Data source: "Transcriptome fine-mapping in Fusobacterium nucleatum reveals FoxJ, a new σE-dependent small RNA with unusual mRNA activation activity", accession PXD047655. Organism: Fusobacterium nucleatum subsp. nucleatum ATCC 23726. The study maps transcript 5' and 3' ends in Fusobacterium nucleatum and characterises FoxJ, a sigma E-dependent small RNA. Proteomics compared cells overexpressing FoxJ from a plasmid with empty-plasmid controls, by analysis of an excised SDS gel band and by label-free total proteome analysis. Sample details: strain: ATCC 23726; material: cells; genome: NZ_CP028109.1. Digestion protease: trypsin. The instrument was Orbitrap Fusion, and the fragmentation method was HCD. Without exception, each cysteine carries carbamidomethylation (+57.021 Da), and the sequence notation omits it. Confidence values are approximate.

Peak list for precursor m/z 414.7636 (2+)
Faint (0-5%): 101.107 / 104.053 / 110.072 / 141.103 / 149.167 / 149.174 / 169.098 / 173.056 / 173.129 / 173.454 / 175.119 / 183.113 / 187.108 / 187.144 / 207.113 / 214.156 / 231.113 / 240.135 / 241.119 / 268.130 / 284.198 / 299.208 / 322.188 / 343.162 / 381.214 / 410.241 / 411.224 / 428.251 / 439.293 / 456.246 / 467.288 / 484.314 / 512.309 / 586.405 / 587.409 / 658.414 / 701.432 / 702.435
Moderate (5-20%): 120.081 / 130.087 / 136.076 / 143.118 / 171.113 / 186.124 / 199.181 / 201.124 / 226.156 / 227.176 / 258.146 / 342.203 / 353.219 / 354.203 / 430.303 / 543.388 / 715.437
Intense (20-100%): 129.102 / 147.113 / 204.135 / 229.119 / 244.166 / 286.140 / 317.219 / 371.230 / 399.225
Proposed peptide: LGDLILGK 99%
PTMs: none; Calculated mass: 827.5117 Da; Matched intensity: 78%; Protein: Nitroreductase family protein (HMPREF0397_0979, D5RCP4); Species: Fusobacterium nucleatum; Neutral mass: 827.513 Da
Assigned peaks:
147.113	y1
204.135	y2
317.219	y3
430.303	y4
543.388	y5
658.414	y6
715.437	y7
171.113	b2
286.140	b3
399.225	b4
512.309	b5
129.102	y1-H2O
130.087	y1-NH3
186.124	y2-H2O
187.108	y2-NH3
299.208	y3-H2O
268.130	b3-H2O
381.214	b4-H2O
143.118	a2
258.146	a3
371.230	a4
484.314	a5
173.056	GD internal
199.181	LI-CO internal
201.124	DL-CO internal
227.176	LI internal
229.119	DL internal
284.198	ILG internal
342.203	DLI internal
101.107	imm(K)